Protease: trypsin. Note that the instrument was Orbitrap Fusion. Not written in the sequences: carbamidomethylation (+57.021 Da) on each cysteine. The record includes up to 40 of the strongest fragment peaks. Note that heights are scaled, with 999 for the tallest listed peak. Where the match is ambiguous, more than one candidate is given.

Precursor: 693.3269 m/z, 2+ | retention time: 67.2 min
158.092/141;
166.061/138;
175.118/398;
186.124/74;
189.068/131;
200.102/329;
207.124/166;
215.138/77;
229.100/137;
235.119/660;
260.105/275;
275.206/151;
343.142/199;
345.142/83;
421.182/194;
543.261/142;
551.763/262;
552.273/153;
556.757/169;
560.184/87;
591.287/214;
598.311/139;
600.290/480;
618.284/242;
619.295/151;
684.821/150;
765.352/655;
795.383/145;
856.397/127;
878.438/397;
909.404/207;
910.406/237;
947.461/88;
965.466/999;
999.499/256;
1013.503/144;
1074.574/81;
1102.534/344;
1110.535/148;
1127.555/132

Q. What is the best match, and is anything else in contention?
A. DAPHSIFGEEAGR
P(correct): 99%

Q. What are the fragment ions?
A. y1-NH3 at 158.092 | y1 at 175.118 | internal PH-CO at 207.124 | internal PH at 235.119 | b4 at 421.182 | y10^2 at 551.763 | y11-H2O^2 at 591.287 | y11^2 at 600.290 | y6 at 618.284 | prec-NH3^2 at 684.821 | y7 at 765.352 | y8 at 878.438 | y9-H2O at 947.461 | y9 at 965.466 | y10 at 1102.534

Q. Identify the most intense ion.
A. What appears at m/z 965.466 is y9, namely the last 9 residues (SIFGEEAGR), charge 1+.

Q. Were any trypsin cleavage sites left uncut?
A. No, none.

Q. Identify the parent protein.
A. Glucose-6-phosphate 1-dehydrogenase (zwf-1, Q5LRS7, Ruegeria pomeroyi), residues 347 to 359.

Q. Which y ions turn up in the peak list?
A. y1, y6, y7, y8, y9, y10 and y11.